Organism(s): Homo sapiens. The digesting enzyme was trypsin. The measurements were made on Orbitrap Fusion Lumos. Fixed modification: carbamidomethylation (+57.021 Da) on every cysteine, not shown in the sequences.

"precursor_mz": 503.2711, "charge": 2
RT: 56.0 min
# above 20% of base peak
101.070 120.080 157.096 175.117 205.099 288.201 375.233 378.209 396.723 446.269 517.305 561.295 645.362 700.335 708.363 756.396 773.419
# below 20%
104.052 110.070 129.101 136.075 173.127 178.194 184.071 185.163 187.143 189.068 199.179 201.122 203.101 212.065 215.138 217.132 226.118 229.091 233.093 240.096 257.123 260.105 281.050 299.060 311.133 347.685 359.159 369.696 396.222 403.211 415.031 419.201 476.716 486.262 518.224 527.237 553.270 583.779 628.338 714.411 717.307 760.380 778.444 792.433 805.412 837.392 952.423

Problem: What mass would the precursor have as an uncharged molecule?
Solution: 1004.528 Da; that is (m/z − 1.00728) times 2.

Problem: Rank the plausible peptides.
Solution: ISPFASDIR (0.95)

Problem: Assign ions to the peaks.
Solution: 120.080: immonium F; 173.127: a2; 175.117: y1; 201.122: b2; 288.201: y2; 403.211: y7(2+); 561.295: y5; 708.363: y6; 805.412: y7

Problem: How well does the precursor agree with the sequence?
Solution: Calculated m/z: 503.2718; error: -1.4 ppm.

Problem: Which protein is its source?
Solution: Protein RD3 (RD3, Q7Z3Z2), residues 159 to 167.

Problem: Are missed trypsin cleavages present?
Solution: None were missed.

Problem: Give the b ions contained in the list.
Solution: b2.